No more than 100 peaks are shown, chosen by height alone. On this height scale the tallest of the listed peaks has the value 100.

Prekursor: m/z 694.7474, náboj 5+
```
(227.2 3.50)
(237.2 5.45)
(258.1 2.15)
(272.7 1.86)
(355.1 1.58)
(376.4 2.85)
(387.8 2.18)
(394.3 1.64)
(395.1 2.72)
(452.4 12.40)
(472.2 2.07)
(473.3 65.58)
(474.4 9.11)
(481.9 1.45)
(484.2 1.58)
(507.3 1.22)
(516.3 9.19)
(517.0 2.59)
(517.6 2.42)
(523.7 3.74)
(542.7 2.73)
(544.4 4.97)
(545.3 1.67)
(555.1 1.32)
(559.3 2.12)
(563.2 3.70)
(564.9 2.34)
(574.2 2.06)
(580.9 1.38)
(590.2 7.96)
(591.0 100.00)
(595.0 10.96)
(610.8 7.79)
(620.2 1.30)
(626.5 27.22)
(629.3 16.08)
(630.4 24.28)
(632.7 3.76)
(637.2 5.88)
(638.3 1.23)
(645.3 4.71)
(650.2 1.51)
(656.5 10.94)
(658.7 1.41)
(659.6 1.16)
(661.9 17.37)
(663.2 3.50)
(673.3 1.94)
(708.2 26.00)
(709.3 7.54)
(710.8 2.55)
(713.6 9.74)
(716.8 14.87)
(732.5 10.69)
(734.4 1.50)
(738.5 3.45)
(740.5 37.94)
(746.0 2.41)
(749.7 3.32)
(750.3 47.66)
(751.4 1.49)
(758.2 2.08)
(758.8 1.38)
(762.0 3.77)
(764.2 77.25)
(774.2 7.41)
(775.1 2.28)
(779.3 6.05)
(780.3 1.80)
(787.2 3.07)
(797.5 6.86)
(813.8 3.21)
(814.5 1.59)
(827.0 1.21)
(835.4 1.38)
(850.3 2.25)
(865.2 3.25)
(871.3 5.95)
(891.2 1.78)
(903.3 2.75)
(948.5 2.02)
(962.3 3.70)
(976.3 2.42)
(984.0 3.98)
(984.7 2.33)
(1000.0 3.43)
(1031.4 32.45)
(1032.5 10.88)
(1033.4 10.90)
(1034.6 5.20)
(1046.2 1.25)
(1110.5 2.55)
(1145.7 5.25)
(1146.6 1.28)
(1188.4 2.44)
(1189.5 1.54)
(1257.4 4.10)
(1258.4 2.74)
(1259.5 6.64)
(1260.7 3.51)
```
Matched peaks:
376.4 y1
473.3 y2
544.4 y3
787.2 y6
591.0 y11++
626.5 y12++
661.9 y13++
574.2 b4
645.3 b5
774.2 b6
903.3 b7
452.4 b7++
1031.4 b8
516.3 b8++
1257.4 b10
629.3 b10++
474.4 y2 isotope
545.3 y3 isotope
775.1 b6 isotope
1032.5 b8 isotope
1258.4 b10 isotope
Hits:
  (+229.16)-SEGAAEEQPEPAPAPEQEAAAPGPAAGGEAPK(+229.16) (0.99)
Modifications: a TMT 6/10/11-plex tag on the N-terminus and a TMT 6/10/11-plex tag on K32
Calculated mass: 3468.7051 Da
Error: -1.3 ppm
Intensity explained: 41%
Bonds covered: 13 of 31
Source protein: Brain acid soluble protein 1 (Basp1, Q91XV3)
Protein's organism: Mus musculus
Observed mass: 3468.701 Da
Residues whose order the peaks leave open: S1-A4, P9-E10, P11-A19, P22-A26, G27-E29

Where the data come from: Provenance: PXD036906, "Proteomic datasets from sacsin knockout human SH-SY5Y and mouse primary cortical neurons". The sample was sourced from Mus musculus. Proteolysis was carried out with trypsin. For these spectra the fragmentation method was CID. Expect fragment mass errors of up to 0.5 m/z.